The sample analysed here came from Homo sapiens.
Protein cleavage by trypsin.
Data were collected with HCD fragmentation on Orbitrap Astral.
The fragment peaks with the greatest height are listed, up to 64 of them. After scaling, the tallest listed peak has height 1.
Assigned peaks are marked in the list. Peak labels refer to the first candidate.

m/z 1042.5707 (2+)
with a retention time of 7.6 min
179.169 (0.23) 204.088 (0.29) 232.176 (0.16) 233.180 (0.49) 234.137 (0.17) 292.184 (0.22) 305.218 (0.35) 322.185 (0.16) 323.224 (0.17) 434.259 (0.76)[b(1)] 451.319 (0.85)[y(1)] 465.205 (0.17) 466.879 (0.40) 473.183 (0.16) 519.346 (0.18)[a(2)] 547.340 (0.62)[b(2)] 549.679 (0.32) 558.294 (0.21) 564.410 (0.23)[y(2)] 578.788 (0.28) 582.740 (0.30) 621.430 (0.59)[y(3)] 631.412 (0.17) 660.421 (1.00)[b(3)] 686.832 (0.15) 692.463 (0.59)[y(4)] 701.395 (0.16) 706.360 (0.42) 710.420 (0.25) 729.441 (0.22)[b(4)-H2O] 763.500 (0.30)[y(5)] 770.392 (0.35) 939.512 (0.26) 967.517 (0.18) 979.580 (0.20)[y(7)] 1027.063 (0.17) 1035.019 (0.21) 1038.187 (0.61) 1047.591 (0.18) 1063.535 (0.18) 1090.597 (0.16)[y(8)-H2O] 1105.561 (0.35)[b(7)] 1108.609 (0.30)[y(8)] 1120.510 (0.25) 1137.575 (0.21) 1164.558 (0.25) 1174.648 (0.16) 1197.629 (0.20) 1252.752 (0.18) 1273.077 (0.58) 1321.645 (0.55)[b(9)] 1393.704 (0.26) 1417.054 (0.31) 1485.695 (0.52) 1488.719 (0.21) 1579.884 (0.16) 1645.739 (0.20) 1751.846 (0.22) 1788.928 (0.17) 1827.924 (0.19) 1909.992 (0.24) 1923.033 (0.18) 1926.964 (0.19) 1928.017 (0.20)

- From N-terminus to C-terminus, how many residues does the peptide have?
  14 residues long.

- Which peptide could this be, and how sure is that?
  (tmtpro)-ELLSNDESEAAGLK(tmtpro) (99%)

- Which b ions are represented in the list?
  b1, b2, b3, b7 and b9.